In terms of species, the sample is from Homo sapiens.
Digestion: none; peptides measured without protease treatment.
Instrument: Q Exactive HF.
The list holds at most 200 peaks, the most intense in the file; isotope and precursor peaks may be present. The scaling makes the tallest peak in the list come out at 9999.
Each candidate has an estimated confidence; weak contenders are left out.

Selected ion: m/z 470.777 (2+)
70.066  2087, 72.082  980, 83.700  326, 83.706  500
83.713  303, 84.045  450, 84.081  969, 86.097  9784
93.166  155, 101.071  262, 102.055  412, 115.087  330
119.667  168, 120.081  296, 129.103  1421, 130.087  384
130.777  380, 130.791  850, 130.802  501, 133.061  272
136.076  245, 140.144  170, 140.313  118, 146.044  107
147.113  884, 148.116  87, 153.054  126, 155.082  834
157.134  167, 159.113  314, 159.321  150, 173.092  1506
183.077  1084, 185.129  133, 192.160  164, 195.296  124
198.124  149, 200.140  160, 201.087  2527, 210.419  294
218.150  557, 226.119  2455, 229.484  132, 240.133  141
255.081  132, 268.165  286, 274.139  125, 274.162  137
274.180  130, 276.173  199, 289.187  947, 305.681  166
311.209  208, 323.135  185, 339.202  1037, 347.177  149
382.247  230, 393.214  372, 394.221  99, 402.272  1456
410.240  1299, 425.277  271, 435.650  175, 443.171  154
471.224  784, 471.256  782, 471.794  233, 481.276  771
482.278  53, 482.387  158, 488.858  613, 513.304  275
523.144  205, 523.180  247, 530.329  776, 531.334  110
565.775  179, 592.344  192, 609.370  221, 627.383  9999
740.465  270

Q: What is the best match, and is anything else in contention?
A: EALPQIAAK (99%)

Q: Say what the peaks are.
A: 70.07 = imm. P, 84.05 = imm. E-H2O, 84.08 = imm. K-NH3, 86.10 = imm. L/I, 101.07 = imm. Q, 102.06 = a1, 129.10 = y1-H2O, 130.09 = y1-NH3, 147.11 = y1, 148.12 = y1 M+1, 157.13 = AL-CO internal, 173.09 = a2, 183.08 = b2-H2O, 185.13 = AL internal, 198.12 = PQ-CO internal, 200.14 = y2-H2O, 201.09 = b2, 218.15 = y2, 226.12 = PQ internal, 289.19 = y3, 305.68 = y6-NH3^2, 339.20 = LPQ internal, 393.21 = b4-H2O, 394.22 = b4-H2O M+1, 402.27 = y4, 410.24 = ALPQ internal, 481.28 = PQIAA internal, 482.28 = PQIAA internal M+1, 513.30 = y5-NH3, 530.33 = y5, 531.33 = y5 M+1, 627.38 = y6, 740.47 = y7